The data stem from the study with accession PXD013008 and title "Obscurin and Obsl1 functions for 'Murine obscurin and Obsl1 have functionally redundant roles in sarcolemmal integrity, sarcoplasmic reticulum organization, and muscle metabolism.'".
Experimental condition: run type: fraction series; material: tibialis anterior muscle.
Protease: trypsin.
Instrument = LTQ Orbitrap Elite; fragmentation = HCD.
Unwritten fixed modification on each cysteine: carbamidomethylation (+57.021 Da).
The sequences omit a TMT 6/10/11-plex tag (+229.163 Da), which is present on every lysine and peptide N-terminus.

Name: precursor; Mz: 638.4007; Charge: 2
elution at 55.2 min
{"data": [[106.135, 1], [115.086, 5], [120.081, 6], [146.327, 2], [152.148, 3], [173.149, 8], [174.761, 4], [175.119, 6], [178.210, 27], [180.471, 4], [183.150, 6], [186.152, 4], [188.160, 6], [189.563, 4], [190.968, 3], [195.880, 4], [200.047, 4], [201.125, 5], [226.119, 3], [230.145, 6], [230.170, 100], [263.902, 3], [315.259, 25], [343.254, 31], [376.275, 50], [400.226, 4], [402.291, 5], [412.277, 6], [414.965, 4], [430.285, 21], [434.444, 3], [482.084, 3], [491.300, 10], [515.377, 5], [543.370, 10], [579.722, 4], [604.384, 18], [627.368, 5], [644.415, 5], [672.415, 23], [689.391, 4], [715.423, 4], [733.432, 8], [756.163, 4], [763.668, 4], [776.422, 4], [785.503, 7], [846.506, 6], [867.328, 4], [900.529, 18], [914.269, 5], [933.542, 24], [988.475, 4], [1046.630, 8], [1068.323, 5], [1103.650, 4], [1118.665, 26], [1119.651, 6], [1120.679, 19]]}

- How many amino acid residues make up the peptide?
  Residues: 7.

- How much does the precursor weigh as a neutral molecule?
  It comes to 1274.787 Da, via (m/z − 1.00728) × 2.

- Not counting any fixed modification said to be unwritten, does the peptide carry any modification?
  No, nothing to report.

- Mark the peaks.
  y1 +K 376.275, y2 +D 491.300, y3 +L 604.384, y4 +E 733.432, y5 +L 846.506, y6 +S 933.542, b1 +I 343.254, b2 +S 430.285, b3 +L 543.370, b4 +E 672.415, b5 +L 785.503, b6 +D 900.529, y4-H2O 715.423, b2-H2O 412.277, a1 315.259, a2 402.291, a3 515.377, a4 644.415, int. SL 201.125, whole tag 230.170

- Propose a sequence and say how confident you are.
  ISLELDK, probability 99%

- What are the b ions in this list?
  b1, b2, b3, b4, b5 and b6.

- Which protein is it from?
  Dehydrogenase/reductase SDR family member 7C (Dhrs7c, Q8CHS7), residues 138 to 144.

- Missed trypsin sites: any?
  None present.

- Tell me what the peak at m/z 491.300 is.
  Ion y2 is the peak at m/z 491.300: the last 2 residues (DK), charge 1+.